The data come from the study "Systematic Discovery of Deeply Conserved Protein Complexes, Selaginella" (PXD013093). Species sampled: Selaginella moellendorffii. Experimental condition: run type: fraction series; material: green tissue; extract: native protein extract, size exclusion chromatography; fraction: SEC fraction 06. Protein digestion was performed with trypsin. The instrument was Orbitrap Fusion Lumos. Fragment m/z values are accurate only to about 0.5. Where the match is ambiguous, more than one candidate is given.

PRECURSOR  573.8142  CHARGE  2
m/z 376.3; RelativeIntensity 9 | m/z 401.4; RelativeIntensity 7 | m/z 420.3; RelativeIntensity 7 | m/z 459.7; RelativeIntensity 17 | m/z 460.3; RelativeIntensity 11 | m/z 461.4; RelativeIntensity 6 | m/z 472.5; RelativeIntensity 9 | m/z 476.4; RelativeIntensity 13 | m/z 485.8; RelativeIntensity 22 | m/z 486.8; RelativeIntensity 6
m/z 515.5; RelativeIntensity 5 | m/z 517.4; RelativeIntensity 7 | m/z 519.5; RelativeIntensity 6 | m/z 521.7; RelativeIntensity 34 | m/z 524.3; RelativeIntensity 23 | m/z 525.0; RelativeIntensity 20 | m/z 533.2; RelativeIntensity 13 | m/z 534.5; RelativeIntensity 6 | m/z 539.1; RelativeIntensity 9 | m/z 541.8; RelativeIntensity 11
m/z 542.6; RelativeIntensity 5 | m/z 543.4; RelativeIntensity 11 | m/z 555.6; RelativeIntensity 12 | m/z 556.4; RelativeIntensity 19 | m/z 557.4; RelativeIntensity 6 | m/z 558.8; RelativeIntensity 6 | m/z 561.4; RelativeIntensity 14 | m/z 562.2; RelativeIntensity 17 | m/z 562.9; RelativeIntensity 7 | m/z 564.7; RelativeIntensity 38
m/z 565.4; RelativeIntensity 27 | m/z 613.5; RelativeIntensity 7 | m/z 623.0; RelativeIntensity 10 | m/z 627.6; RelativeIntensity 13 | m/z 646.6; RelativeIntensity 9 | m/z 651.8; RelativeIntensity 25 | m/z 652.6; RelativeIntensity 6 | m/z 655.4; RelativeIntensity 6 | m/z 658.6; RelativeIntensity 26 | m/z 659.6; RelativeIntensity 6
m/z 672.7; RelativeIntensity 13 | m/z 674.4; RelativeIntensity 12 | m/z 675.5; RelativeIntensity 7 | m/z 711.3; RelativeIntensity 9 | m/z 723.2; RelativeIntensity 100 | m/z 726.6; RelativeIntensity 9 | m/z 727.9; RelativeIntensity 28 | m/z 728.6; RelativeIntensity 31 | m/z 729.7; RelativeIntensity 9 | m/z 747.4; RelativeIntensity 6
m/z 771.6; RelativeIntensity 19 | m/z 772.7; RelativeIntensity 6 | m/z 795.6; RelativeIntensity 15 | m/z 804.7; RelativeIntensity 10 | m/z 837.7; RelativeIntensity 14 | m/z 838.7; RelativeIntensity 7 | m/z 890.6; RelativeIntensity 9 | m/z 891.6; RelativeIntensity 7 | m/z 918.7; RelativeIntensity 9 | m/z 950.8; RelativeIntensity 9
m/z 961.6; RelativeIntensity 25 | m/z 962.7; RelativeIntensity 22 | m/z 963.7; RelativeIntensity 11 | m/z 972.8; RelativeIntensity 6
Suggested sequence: LDM[Oxidation]LDAALLR, probability 99%
Molecular formula: C49H87N13O16S | Matched intensity: 16% | Bond coverage: 7 of 9 | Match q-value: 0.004 | Residues whose order the peaks leave open: L8-R10
Annotation:
m/z 376.3; RelativeIntensity 9; label b3 | m/z 401.4; RelativeIntensity 7; label y3 | m/z 420.3; RelativeIntensity 7; label ? | m/z 459.7; RelativeIntensity 17; label ? | m/z 460.3; RelativeIntensity 11; label ? | m/z 461.4; RelativeIntensity 6; label ? | m/z 472.5; RelativeIntensity 9; label y4 | m/z 476.4; RelativeIntensity 13; label ? | m/z 485.8; RelativeIntensity 22; label ? | m/z 486.8; RelativeIntensity 6; label ?
m/z 515.5; RelativeIntensity 5; label ? | m/z 517.4; RelativeIntensity 7; label y9^2 | m/z 519.5; RelativeIntensity 6; label ? | m/z 521.7; RelativeIntensity 34; label ? | m/z 524.3; RelativeIntensity 23; label ? | m/z 525.0; RelativeIntensity 20; label ? | m/z 533.2; RelativeIntensity 13; label ? | m/z 534.5; RelativeIntensity 6; label ? | m/z 539.1; RelativeIntensity 9; label ? | m/z 541.8; RelativeIntensity 11; label ?
m/z 542.6; RelativeIntensity 5; label ? | m/z 543.4; RelativeIntensity 11; label y5 | m/z 555.6; RelativeIntensity 12; label ? | m/z 556.4; RelativeIntensity 19; label ? | m/z 557.4; RelativeIntensity 6; label ? | m/z 558.8; RelativeIntensity 6; label ? | m/z 561.4; RelativeIntensity 14; label ? | m/z 562.2; RelativeIntensity 17; label ? | m/z 562.9; RelativeIntensity 7; label ? | m/z 564.7; RelativeIntensity 38; label p-H2O^2
m/z 565.4; RelativeIntensity 27; label ? | m/z 613.5; RelativeIntensity 7; label ? | m/z 623.0; RelativeIntensity 10; label ? | m/z 627.6; RelativeIntensity 13; label ? | m/z 646.6; RelativeIntensity 9; label ? | m/z 651.8; RelativeIntensity 25; label ? | m/z 652.6; RelativeIntensity 6; label ? | m/z 655.4; RelativeIntensity 6; label ? | m/z 658.6; RelativeIntensity 26; label y6 | m/z 659.6; RelativeIntensity 6; label y6 M+1
m/z 672.7; RelativeIntensity 13; label ? | m/z 674.4; RelativeIntensity 12; label ? | m/z 675.5; RelativeIntensity 7; label ? | m/z 711.3; RelativeIntensity 9; label ? | m/z 723.2; RelativeIntensity 100; label ? | m/z 726.6; RelativeIntensity 9; label ? | m/z 727.9; RelativeIntensity 28; label ? | m/z 728.6; RelativeIntensity 31; label ? | m/z 729.7; RelativeIntensity 9; label ? | m/z 747.4; RelativeIntensity 6; label ?
m/z 771.6; RelativeIntensity 19; label y7 | m/z 772.7; RelativeIntensity 6; label y7 M+1 | m/z 795.6; RelativeIntensity 15; label ? | m/z 804.7; RelativeIntensity 10; label ? | m/z 837.7; RelativeIntensity 14; label ? | m/z 838.7; RelativeIntensity 7; label ? | m/z 890.6; RelativeIntensity 9; label ? | m/z 891.6; RelativeIntensity 7; label ? | m/z 918.7; RelativeIntensity 9; label y8 | m/z 950.8; RelativeIntensity 9; label ?
m/z 961.6; RelativeIntensity 25; label ? | m/z 962.7; RelativeIntensity 22; label ? | m/z 963.7; RelativeIntensity 11; label ? | m/z 972.8; RelativeIntensity 6; label ?